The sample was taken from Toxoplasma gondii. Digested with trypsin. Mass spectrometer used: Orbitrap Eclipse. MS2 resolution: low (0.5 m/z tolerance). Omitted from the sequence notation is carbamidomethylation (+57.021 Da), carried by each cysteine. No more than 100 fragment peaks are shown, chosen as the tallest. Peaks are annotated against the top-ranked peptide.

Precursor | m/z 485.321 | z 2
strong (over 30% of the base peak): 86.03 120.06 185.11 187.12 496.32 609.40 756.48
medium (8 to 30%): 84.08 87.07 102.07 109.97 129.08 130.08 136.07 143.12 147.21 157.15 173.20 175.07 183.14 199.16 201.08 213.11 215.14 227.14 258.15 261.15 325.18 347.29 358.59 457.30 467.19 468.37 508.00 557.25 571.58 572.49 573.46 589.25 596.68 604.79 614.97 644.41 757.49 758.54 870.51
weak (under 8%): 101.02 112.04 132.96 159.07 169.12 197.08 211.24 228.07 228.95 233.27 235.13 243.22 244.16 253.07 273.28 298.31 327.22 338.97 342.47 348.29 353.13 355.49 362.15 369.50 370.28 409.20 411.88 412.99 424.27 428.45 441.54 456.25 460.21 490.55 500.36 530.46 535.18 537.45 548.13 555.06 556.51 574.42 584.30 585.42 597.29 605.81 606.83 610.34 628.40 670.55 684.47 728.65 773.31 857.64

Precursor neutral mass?
Subtract 1.00728 from the m/z and multiply the result by 2: 968.627 Da.

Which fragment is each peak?
147.21 y1
347.29 y3
460.21 y4
573.46 y5
644.41 y6
870.51 y8
213.11 b2
129.08 y1-H2O
258.15 y2-H2O
185.11 a2
298.31 a3
86.03 imm. L/I

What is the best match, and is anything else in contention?
VLLALLAEK - very high